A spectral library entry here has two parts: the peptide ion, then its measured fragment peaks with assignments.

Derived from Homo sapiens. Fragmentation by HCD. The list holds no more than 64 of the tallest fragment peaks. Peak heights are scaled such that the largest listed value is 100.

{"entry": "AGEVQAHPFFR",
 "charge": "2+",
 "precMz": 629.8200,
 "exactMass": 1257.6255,
 "mass": [110.072,120.081,129.066,129.103,129.502,130.051,136.076,143.333,147.112,155.082,158.092,171.113,175.119,178.420,181.109,183.113,187.072,190.677,201.124,207.038,215.140,216.098,217.134,228.135,229.118,230.115,231.078,234.145,249.100,256.004,257.141,258.109,285.135,286.139,305.161,311.173,322.187,329.181,357.174,428.214,442.729,443.225,469.255,485.244,501.268,532.256,549.284,556.273,557.288,566.309,571.280,594.804,665.336,693.332,701.288,703.367,774.405,885.436,902.463,915.422,1001.528,1122.593,1277.178],
 "abundance": [21,3,13,9,1,2,3,1,2,2,1,3,13,2,2,4,8,2,3,1,3,2,2,4,3,2,1,2,2,2,3,29,3,4,2,3,4,9,7,2,3,3,4,2,9,2,9,3,3,100,2,4,10,8,3,35,35,10,31,3,8,3,3],
 "assignment": ["H immonium","F immonium","b2+","","","","","","","","y1-NH3+","","y1+","","","","internal GE","","internal EV-CO","","","","","internal VQ","internal EV","a3+","","","","","","b3+","","internal GEV","y2-NH3+","","y2+","a4+","b4+","internal EVQA","","y7-NH3++","y3+","","y8++","","y4-NH3+","b6+","","y4+","","","a7+","b7+","","y5+","y6+","y7-NH3+","y7+","","y8+","",""]}
Estimated confidence: 99%

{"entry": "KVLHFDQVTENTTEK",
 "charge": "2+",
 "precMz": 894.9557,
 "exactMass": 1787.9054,
 "mass": [110.071,111.134,114.514,129.102,130.086,147.112,151.780,184.741,197.163,210.160,213.158,216.096,221.138,234.122,251.149,257.138,258.143,259.905,276.154,285.133,323.243,341.252,350.217,377.201,378.210,398.219,428.170,450.312,460.300,462.293,478.246,478.312,506.589,592.292,625.381,684.323,721.334,724.833,725.330,740.393,781.375,781.873,822.380,831.409,886.445,921.436,967.529,1032.483,1050.537,1164.539,1198.613,1311.607,1448.656],
 "abundance": [29,5,4,40,11,8,5,6,13,12,7,10,9,10,76,9,16,7,9,12,12,8,16,15,12,19,9,26,17,8,30,53,11,38,11,9,13,47,48,41,17,19,61,14,17,15,18,15,16,74,11,100,18],
 "assignment": ["H immonium","","","y1-H2O+","y1-NH3+","y1+","","","","b2-H2O+","internal VL","internal NT","","","internal LH","internal HF-CO","y2-H2O+","","y2+","internal HF","b3-H2O+","b3+","internal VLH","y3+","","internal LHF","","","b4-H2O+","","y4+","b4+","","y5+","b5+","","y6+","y12++","y12++ M+1","","y13++","y13++ M+1","y7+","","precursor-NH3++","","b8+","y9-NH3+","","y10+","","y11+","y12+"]}
Estimated confidence: 99%

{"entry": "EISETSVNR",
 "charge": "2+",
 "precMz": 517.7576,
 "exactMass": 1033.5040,
 "mass": [129.066,149.045,154.050,167.056,170.118,171.076,175.119,189.087,197.129,199.071,213.087,215.139,217.082,225.124,231.098,239.094,243.134,272.136,279.655,281.052,282.109,289.162,294.145,299.062,300.120,312.156,318.130,344.977,359.029,364.173,378.686,387.152,387.691,388.232,415.035,423.185,441.199,458.233,475.263,486.218,524.237,532.287,542.250,558.302,559.288,576.310,687.339,705.354,774.373,775.359,792.385],
 "abundance": [9,1,1,4,4,3,8,8,25,10,2,66,17,7,1,3,9,6,1,1,1,11,3,18,5,12,5,3,1,2,4,2,10,11,2,4,2,2,34,1,1,1,3,2,2,64,5,17,7,5,100],
 "assignment": ["","","","","","internal TS-H2O","y1+","internal TS","","internal SE-H2O","internal ET-H2O","a2+","internal SE","b2-H2O+","internal ET","","b2+","y2-NH3+","y5-H2O++","","","y2+","","","internal SET-H2O","b3-H2O+","internal SET","","","","","","y7-H2O++","y3+","","","b4-H2O+","y4-NH3+","y4+","","","","b5-H2O+","y5-H2O+","y5-NH3+","y5+","y6-H2O+","y6+","y7-H2O+","y7-NH3+","y7+"]}
Estimated confidence: 99%